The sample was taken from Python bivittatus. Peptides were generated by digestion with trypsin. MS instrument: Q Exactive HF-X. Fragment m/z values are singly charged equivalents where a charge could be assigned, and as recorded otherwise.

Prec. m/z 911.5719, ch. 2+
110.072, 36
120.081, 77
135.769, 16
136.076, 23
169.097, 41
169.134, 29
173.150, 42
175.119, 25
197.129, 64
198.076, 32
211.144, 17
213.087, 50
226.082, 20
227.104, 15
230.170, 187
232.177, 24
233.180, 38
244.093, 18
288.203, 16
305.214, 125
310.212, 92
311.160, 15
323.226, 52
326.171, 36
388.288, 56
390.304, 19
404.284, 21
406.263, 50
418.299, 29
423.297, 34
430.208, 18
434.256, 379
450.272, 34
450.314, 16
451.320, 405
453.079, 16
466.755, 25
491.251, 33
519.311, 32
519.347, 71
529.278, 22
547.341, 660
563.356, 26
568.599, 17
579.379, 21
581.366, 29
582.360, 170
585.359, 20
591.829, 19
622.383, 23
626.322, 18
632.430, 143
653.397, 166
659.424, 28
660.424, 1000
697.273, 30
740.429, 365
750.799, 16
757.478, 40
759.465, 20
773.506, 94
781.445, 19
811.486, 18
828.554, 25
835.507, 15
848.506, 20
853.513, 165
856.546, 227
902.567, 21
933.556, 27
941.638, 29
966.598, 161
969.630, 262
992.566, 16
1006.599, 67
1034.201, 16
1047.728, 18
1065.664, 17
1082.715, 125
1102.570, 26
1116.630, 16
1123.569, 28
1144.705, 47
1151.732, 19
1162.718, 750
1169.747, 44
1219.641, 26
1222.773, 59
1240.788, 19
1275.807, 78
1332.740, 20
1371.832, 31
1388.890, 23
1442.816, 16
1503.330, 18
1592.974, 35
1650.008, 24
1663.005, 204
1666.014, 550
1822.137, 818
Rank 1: [TMTpro]-ELLPVLISAMK[TMTpro] - very high
PTMs: a TMTpro tag on the N-terminus and a TMTpro tag on K11; Monoisotopic mass: 1821.1295 Da; Matched intensity: 72%; Backbone bonds with an ion: 10 of 10; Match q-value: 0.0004; Residues whose order the peaks leave open: none
Matched peaks: 169.134 internal-PV-CO; 197.129 internal-PV; 211.144 internal-LP; 305.214 intact tag; 310.212 internal-LPV; 406.263 a1; 423.297 internal-LLPV; 434.256 b1; 451.320 y1; 519.347 a2; 547.341 b2; 581.366 internal-PVLISA; 582.360 y2; 632.430 a3; 653.397 y3; 660.424 b3; 740.429 y4; 757.478 b4; 828.554 a5; 835.507 y5-H2O; 853.513 y5; 856.546 b5; 902.567 precursor-H2O²⁺; 941.638 a6; 966.598 y6; 969.630 b6; 1065.664 y7; 1082.715 b7; 1144.705 y8-H2O; 1151.732 b8-H2O; 1162.718 y8; 1169.747 b8; 1222.773 b9-H2O; 1240.788 b9; 1275.807 y9; 1371.832 b10; 1388.890 y10; 1822.137 precursor